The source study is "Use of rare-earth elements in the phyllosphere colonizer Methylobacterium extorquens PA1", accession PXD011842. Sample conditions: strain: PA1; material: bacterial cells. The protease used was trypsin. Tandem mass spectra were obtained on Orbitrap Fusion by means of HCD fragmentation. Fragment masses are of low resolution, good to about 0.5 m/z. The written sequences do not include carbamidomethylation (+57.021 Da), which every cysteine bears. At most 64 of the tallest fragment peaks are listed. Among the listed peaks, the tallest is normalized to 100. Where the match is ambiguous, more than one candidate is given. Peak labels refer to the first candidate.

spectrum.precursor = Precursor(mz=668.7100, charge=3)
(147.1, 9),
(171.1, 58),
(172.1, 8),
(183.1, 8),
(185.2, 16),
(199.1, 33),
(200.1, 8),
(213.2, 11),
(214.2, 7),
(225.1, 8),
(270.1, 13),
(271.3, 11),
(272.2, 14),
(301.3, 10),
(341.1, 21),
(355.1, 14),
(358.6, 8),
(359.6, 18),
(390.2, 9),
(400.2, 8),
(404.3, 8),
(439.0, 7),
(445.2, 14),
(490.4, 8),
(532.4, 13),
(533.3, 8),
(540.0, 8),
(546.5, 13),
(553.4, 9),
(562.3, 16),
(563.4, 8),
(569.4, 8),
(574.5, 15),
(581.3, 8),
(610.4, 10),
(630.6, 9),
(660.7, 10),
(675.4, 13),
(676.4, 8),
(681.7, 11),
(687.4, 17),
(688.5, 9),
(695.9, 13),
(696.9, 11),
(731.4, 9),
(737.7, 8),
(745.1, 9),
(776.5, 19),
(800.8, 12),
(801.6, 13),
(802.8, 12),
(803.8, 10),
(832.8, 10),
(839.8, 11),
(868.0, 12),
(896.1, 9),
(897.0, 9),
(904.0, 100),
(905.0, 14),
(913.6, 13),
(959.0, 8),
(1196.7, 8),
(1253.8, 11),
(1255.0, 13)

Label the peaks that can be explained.
147.1  y1
445.2  y5
574.5  y6
687.4  y7
913.6  y9
1196.7  y11
1253.8  y12
695.9  y13^2+
832.8  y15^2+
868.0  y16^2+
904.0  y17^2+
199.1  b2
270.1  b3
341.1  b4
546.5  b10^2+
171.1  a2
688.5  y7 isotope

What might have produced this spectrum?
VVAAICHGPWLLIEAGAVK
Assignment confidence: high, 99%
Competing matches: none

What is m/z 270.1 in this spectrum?
m/z 270.1: b3, the first 3 residues (VVA), charge 1+.

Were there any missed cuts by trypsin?
There are none.

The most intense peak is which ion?
The ion y17^2+ gives the peak at m/z 904.0; it corresponds to the last 17 residues (AAICHGPWLLIEAGAVK), charge 2+.